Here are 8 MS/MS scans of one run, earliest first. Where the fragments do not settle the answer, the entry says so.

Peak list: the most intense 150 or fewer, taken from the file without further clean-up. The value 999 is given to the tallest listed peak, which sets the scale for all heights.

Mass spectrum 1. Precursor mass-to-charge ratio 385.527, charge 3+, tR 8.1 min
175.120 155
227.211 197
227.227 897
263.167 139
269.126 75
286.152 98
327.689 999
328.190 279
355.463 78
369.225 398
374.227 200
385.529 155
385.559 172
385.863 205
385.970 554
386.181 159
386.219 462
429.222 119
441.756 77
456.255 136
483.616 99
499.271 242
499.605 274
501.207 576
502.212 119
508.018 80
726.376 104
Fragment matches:
  175.120 y1 +R
  369.225 y3 +PP
  263.167 y4++ +R
  327.689 y5++ +E
  501.207 b5
  385.529 precursor+++
  286.152 internal ER
  328.190 y5++ 13C
  385.863 precursor+++ 13C
  502.212 b5 13C
ID: RGGDDERPPR
Conf.: 85%
Could also be: another sequence or form (confidence 15%)

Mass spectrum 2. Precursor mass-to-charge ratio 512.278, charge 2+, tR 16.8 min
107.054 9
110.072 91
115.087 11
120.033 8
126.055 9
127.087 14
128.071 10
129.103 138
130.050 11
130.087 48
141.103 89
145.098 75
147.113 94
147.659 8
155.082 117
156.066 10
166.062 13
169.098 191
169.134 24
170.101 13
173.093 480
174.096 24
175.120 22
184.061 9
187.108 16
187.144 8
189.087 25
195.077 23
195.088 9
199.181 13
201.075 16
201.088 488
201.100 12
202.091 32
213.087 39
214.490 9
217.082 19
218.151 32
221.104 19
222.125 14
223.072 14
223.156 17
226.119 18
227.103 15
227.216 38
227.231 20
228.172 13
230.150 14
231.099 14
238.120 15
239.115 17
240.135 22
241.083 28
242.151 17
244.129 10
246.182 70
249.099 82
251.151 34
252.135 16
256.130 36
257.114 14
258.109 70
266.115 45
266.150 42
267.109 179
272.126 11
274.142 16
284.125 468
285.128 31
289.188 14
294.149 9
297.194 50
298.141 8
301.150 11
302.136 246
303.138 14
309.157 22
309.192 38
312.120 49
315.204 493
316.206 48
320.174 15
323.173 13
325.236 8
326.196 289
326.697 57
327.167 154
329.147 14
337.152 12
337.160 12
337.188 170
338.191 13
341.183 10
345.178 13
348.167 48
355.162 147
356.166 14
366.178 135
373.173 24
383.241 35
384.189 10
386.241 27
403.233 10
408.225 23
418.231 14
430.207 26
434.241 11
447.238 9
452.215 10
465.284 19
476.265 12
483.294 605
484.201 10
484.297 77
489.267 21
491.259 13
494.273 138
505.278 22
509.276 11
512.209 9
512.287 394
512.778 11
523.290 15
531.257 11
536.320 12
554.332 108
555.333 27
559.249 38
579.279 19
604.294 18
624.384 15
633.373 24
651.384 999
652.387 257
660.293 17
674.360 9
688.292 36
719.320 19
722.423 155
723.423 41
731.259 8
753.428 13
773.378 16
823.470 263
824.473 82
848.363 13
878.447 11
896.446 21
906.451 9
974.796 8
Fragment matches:
  147.113 y1 +K
  218.151 y2 +A
  315.204 y3 +P
  386.241 y4 +A
  483.294 y5 +P
  242.151 y5++
  554.332 y6 +A
  651.384 y7 +P
  326.196 y7++
  722.423 y8 +A
  823.470 y9 +T
  201.088 b2 +AE
  302.136 b3 +T
  373.173 b4 +A
  129.103 y1-H2O
  130.087 y1-NH3
  297.194 y3-H2O
  403.233 y9-H2O++
  284.125 b3-H2O
  355.162 b4-H2O
  452.215 b5-H2O
  173.093 a2
  274.142 a3
  345.178 a4
  141.103 internal AP-CO
  169.098 internal AP
  213.087 internal ET-H2O
  231.099 internal ET
  240.135 internal APA
  266.150 internal PAP
  337.188 internal APAP
  341.183 internal TAPA
  434.241 internal PAPAP
  505.278 internal PAPAPA
  170.101 internal AP 13C
  174.096 a2 13C
  202.091 b2 13C
  285.128 b3-H2O 13C
  303.138 b3 13C
  316.206 y3 13C
  326.697 y7++ 13C
  338.191 internal APAP 13C
  356.166 b4-H2O 13C
  484.297 y5 13C
  555.333 y6 13C
  652.387 y7 13C
  723.423 y8 13C
  824.473 y9 13C
ID: AETAPAPAPAK
Conf.: 99%
Could also be: none found
Another precursor seems to contribute: SRGEEEEDDAEAAK [z=3] - y3 289.188, y4 418.231, b4 430.207, y5 489.267, b5 559.249, y6 604.294, b6 688.292, y7 719.320, y8 848.363

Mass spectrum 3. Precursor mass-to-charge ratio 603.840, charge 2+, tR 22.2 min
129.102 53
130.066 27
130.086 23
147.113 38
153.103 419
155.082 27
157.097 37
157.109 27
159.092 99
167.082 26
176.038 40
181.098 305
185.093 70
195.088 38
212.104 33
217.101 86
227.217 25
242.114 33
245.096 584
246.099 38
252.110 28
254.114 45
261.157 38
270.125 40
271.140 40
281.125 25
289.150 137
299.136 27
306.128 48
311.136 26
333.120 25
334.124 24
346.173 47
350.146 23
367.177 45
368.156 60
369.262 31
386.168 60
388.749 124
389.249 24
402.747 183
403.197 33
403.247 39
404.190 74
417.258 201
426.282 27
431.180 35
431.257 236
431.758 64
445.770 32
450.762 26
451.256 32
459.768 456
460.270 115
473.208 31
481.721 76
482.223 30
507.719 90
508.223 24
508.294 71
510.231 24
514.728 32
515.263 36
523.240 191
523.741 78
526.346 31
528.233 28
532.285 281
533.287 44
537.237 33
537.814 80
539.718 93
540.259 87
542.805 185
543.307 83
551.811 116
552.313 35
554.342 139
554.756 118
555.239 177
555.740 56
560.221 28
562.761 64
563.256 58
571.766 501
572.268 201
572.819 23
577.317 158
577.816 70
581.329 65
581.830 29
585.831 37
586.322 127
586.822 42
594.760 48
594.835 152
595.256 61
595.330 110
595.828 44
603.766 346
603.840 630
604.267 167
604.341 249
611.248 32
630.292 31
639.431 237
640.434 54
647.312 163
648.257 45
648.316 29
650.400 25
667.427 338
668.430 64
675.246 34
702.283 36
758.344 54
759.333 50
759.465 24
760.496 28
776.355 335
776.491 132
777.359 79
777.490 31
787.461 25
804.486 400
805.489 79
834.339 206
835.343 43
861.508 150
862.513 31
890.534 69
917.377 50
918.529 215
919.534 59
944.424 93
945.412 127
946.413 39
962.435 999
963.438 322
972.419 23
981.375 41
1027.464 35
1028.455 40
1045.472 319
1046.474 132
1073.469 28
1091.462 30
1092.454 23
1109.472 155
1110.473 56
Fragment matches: none
ID: unidentified

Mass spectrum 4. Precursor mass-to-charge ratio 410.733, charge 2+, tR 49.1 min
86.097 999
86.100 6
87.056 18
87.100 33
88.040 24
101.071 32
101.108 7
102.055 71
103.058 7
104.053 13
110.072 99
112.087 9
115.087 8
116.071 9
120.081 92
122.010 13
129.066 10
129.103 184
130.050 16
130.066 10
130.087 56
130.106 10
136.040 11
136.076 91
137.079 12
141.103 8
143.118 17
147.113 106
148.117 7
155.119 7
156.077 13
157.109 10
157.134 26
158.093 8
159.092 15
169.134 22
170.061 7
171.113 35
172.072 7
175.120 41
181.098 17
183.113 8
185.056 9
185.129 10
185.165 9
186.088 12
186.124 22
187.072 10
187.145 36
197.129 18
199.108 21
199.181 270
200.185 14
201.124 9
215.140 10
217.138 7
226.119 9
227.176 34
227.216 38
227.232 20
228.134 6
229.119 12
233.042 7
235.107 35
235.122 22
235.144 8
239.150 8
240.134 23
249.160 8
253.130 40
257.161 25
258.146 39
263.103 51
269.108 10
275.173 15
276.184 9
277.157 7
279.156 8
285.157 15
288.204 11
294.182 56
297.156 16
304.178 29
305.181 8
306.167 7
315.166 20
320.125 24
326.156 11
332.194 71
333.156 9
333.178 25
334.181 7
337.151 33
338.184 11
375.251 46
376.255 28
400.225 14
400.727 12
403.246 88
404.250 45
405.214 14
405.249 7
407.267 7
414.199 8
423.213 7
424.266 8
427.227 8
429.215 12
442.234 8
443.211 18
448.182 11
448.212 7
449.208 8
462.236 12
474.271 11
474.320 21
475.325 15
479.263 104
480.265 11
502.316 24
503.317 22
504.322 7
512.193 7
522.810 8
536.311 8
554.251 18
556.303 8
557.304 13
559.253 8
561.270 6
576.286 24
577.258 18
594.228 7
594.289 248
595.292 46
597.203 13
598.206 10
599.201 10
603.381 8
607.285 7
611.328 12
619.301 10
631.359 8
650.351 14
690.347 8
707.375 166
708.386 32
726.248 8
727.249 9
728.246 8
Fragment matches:
  147.113 y1 +K
  275.173 y2 +Q
  332.194 y3 +G
  479.263 y4 +F
  240.134 y4++
  594.289 y5 +D
  707.375 y6 +I
  227.176 b2 +LI
  129.103 y1-H2O
  130.087 y1-NH3
  257.161 y2-H2O
  258.146 y2-NH3
  315.166 y3-NH3
  462.236 y4-NH3
  577.258 y5-NH3
  690.347 y6-NH3
  199.181 a2
  158.093 internal GQ-CO
  186.088 internal GQ
  201.124 internal ID-CO
  229.119 internal ID
  235.107 internal DF-CO
  263.103 internal DF
  320.125 internal DFG
  333.156 internal FGQ
  448.182 internal DFGQ
  86.097 immonium L/I
  88.040 immonium D
  101.071 immonium Q
  101.108 immonium K
  120.081 immonium F
  87.100 immonium L/I 13C
  148.117 y1 13C
  200.185 a2 13C
  480.265 y4 13C
  595.292 y5 13C
ID: LIDFGQK
Conf.: 95%
Could also be: none found

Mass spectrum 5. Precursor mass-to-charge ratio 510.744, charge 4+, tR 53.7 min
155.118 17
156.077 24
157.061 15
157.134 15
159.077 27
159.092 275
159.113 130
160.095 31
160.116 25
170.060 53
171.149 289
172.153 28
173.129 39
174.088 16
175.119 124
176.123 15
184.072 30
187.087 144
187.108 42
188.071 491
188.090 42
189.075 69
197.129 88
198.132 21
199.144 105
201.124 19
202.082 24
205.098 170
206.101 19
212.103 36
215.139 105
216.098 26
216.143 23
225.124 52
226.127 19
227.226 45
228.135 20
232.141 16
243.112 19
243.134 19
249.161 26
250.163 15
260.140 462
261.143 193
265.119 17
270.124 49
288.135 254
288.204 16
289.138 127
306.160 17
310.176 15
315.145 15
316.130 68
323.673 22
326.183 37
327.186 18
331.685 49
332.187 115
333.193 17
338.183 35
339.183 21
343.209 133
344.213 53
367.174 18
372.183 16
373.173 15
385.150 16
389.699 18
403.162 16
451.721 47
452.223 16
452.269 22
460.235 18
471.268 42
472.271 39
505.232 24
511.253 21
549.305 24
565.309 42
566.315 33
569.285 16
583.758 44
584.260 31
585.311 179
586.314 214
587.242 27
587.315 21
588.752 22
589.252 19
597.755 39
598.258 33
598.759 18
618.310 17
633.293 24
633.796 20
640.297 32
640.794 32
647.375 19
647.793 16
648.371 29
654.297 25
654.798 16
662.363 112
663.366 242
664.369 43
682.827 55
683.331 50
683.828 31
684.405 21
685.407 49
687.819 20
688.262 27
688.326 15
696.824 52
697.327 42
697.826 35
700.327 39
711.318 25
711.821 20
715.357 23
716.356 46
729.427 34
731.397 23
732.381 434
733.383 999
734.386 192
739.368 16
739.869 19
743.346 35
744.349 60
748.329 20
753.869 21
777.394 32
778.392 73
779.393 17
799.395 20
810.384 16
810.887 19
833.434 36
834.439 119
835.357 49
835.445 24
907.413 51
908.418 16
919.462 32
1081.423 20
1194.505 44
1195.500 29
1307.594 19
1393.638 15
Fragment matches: none
ID: unassigned

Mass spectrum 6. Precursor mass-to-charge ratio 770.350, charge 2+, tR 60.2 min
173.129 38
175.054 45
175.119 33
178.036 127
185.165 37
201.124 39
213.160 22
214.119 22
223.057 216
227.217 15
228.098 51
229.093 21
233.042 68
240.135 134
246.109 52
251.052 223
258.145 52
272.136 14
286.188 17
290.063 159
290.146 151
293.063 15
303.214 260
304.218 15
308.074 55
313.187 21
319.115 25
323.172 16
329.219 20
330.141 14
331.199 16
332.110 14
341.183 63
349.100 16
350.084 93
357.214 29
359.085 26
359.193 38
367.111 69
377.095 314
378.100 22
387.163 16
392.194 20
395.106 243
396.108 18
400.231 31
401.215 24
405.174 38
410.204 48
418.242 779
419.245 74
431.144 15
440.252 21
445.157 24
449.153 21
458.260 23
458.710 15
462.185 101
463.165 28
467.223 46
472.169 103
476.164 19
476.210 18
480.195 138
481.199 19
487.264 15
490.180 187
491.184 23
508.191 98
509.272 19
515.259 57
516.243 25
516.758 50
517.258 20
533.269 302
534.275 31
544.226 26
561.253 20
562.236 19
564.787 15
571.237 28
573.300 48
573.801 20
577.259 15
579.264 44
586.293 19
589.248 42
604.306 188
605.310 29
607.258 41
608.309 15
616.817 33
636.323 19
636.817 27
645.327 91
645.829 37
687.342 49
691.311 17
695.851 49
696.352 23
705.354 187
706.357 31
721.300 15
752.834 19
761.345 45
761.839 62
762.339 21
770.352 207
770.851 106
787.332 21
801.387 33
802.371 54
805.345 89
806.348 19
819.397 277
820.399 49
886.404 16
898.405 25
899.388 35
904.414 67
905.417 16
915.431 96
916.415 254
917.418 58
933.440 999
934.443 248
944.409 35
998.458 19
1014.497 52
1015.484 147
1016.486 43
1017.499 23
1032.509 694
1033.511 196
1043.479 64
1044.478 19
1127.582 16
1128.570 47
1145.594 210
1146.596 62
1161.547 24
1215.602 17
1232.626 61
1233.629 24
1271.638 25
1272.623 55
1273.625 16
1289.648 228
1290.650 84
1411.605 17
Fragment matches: none
ID: unknown

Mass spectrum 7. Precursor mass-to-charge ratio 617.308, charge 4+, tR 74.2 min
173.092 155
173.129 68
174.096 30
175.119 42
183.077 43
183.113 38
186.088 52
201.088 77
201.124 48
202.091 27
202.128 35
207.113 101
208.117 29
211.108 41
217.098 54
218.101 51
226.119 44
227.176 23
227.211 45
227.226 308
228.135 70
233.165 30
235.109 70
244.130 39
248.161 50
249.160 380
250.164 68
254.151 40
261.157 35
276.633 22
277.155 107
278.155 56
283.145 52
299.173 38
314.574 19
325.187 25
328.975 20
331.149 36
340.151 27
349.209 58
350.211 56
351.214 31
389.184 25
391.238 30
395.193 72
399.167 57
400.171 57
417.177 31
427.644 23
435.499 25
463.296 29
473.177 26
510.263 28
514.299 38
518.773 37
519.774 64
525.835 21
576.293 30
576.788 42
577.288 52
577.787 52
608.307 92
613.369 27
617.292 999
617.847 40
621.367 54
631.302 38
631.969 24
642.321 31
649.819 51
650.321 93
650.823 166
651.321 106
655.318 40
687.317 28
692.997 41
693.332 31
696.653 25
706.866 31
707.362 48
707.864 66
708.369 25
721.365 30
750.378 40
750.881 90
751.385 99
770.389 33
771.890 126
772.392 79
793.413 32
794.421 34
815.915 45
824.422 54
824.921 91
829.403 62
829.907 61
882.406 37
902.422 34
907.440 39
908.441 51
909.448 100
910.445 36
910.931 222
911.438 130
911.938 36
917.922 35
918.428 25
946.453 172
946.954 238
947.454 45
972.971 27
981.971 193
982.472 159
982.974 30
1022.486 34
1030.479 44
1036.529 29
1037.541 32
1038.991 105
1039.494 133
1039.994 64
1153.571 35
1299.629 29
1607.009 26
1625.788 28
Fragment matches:
  721.365 y12++
  771.890 y13++ +T
  829.403 y14++ +D
  910.931 y15++ +Y
  946.453 y16++ +A
  631.302 y16+++
  981.971 y17++ +A
  1038.991 y18++ +N
  692.997 y18+++
  277.155 b2 +YI
  909.448 b15++
  173.092 y3-H2O++
  902.422 y15-NH3++
  972.971 y17-H2O++
  1030.479 y18-NH3++
  249.160 a2
  299.173 internal LNA
  250.164 a2 13C
  693.332 y18+++ 13C
  772.392 y13++ 13C
  829.907 y14++ 13C
  911.438 y15++ 13C
  911.938 y15++ 13C2
  946.954 y16++ 13C
  947.454 y16++ 13C2
  982.472 y17++ 13C
  982.974 y17++ 13C2
  1039.494 y18++ 13C
  1039.994 y18++ 13C2
ID: YILNAAYDTGFRFERATNSEK
Conf.: 90%
Could also be: none found

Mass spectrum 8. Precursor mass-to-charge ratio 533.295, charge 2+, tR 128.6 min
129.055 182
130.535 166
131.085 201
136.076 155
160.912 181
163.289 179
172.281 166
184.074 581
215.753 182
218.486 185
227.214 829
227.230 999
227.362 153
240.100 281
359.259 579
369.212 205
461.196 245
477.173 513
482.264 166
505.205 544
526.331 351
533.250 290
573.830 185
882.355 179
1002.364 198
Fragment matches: none
ID: none found

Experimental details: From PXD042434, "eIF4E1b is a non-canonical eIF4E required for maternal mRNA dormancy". The sample material stems from Danio rerio. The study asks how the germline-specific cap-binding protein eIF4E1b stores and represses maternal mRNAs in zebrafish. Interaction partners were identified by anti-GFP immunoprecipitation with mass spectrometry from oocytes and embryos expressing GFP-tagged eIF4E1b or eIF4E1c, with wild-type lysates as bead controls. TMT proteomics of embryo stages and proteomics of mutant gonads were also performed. The proteins were cleaved with trypsin. Fragmented by HCD.